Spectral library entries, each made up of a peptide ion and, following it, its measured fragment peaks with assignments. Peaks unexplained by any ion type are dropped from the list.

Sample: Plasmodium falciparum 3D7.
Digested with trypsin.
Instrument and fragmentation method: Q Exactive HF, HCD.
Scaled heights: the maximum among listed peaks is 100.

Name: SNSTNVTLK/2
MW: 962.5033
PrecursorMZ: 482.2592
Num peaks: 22
72.081 40 Imm-V
74.061 23 Imm-T
84.081 95 Imm-K-NH3
86.097 65 Imm-L/I
87.056 36 Imm-N
129.103 100 y1-H2O+
130.087 55 y1-NH3+
147.113 82 y1+
174.087 13 a2+
185.056 40 b2-NH3+
202.083 49 b2+
260.197 22 y2+
272.088 9 b3-NH3+
297.155 14 int(TNV-H2O)
303.132 10 int(NST)
315.167 10 int(TNV)
361.245 39 y3+
402.200 7 int(STNV)
460.313 11 y4+
574.356 22 y5+
675.402 11 y6+
762.444 20 y7+
Estimated confidence: 0.99

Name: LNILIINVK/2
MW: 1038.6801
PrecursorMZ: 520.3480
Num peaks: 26
72.081 12 Imm-V
84.081 10 Imm-K-NH3
86.097 100 Imm-L/I
87.056 4 Imm-N
129.102 10 y1-H2O+
130.086 8 y1-NH3+
147.113 12 y1+
186.123 7 int(NV-CO)
199.181 12 int(IL-CO)
200.139 11 a2+
211.108 12 b2-NH3+
214.118 3 int(NV)
227.176 20 int(IL)
228.134 43 b2+
246.180 7 y2+
324.194 3 b3-NH3+
327.203 4 int(INV)
340.259 3 int(ILI)
341.218 19 b3+
343.198 6 y3-NH3+
360.224 12 y3+
440.284 4 int(IINV)
454.302 7 b4+
473.311 10 y4+
586.390 7 y5+
699.470 7 y6+
Estimated confidence: 0.99

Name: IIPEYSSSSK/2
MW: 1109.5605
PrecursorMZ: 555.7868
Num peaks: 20
84.045 12 Imm-E-H2O
84.081 39 Imm-K-NH3
86.097 100 Imm-L/I
102.055 8 Imm-E
129.102 52 y1-H2O+
130.087 14 y1-NH3+
136.076 28 Imm-Y
147.113 20 y1+
199.181 33 a2+
216.135 3 y2-H2O+
227.175 4 b2+
234.144 9 y2+
321.177 6 y3+
408.212 7 y4+
442.703 6 y8++
495.240 11 y5+
658.304 16 y6+
769.336 5 y7-H2O+
787.344 9 y7+
884.398 12 y8+
Estimated confidence: 0.99